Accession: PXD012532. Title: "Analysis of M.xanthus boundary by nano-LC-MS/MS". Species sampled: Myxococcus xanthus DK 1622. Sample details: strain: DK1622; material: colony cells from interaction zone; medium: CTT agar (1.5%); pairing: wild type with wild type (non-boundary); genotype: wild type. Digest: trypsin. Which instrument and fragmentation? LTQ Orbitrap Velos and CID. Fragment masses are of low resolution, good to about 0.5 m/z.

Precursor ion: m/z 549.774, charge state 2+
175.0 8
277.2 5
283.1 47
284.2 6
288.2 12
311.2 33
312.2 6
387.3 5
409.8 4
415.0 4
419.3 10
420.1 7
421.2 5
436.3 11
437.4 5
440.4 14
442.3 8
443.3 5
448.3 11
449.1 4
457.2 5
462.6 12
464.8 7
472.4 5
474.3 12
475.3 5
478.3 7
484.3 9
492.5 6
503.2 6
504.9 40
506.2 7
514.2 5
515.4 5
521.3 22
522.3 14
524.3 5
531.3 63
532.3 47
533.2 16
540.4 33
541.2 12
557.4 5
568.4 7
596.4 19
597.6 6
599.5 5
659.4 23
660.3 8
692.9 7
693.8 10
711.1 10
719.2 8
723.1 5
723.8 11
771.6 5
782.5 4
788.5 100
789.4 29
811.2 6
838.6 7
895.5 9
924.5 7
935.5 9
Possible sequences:
#1 YFEQGWLR (0.99)
Cleavages seen: 7 of 7; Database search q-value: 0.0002; Taxon: Myxococcus xanthus; Residues the ladder does not order: none
Peak labels: y6 = 788.5 | y4 = 531.3 | a2 = 283.1 | parent-H2O^2 = 540.4 | b2 = 311.2 | y6+i = 789.4 | y5 = 659.4 | b3 = 440.4 | y2 = 288.2 | y3 = 474.3 | y7 = 935.5 | y5+i = 660.3 | y1 = 175.0 | b7 = 924.5 | b4 = 568.4 | y4-NH3 = 514.2 | y3+i = 475.3 | y3-NH3 = 457.2